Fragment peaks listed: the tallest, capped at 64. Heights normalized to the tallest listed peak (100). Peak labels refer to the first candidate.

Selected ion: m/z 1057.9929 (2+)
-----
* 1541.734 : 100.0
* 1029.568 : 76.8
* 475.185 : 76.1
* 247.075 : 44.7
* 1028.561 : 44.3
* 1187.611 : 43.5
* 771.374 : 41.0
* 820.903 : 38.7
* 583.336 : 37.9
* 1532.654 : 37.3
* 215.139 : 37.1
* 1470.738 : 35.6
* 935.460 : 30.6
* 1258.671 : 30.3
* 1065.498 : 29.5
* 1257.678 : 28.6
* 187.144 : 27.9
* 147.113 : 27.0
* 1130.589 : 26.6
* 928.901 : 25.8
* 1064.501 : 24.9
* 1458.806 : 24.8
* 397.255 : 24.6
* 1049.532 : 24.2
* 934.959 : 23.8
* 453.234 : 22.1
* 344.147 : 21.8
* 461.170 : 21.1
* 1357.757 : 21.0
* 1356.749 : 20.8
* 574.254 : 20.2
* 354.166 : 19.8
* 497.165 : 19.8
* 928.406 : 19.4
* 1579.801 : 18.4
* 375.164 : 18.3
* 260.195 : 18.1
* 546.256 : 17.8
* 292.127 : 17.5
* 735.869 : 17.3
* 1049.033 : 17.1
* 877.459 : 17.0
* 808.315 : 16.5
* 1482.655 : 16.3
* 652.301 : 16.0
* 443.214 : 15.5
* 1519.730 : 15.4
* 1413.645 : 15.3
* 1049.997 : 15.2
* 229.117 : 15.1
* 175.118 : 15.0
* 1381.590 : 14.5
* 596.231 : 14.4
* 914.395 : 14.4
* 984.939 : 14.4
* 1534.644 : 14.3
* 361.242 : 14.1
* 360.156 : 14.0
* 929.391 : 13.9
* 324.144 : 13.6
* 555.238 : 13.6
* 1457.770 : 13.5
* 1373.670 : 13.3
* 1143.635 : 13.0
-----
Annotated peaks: 147.113 is y1, 247.075 is b2, 260.195 is y2, 344.147 is int DID, 360.156 is b3, 397.255 is y3, 443.214 is int DIDV, 475.185 is b4, 546.256 is a5, 574.254 is b5, 583.336 is y4, 771.374 is y13^2, 808.315 is b7, 820.903 is y14^2, 928.406 is b16^2, 928.901 is b16^2 13C, 934.959 is y16^2, 935.460 is y16^2 13C, 984.939 is b17^2, 1532.654 is b14, 1541.734 is y13
Putative peptide: MDIDVPDVEVQGPDWHLK with a sodium ion in place of a proton (+21.982 Da) (unlocalised) (confidence 90%)
From protein: Neuroblast differentiation-associated protein AHNAK (AHNAK, Q09666); Observed mass: 2113.971 Da

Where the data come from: Species listed for the study: Homo sapiens and Mus musculus. The sample was digested using trypsin. Acquired on Q Exactive.